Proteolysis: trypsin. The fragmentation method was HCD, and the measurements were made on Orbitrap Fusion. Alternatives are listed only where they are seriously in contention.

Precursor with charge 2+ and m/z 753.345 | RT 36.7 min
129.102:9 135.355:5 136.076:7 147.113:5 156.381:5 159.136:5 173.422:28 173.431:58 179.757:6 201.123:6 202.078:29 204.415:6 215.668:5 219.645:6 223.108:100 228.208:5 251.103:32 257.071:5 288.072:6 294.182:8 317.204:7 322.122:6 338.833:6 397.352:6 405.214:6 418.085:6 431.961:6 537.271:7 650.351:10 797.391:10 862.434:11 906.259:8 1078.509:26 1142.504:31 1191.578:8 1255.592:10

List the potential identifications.
SYLSEEM[+15.9949]LNEFK
Match confidence: almost certain, 99%

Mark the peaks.
223.108 a2, 251.103 b2, 1142.504 y9, 1078.509 y9-64, 862.434 y7-64, 1255.592 y10, 797.391 y6, 650.351 y5, 129.102 y1-18, 294.182 y2, 537.271 y4, 136.076 imm(Y), 405.214 y3-18, 201.123 internal-LS, 147.113 y1

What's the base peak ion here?
It is a2 at m/z 223.108: the first 2 residues (SY), charge 1+, minus CO.

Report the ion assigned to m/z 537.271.
The peak at m/z 537.271 is assigned to y4, which represents the last 4 residues (NEFK), charge 1+.

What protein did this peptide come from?
Troponin C, skeletal muscle (TNNC2, B9EP57, Salmo salar), residues 10 to 21.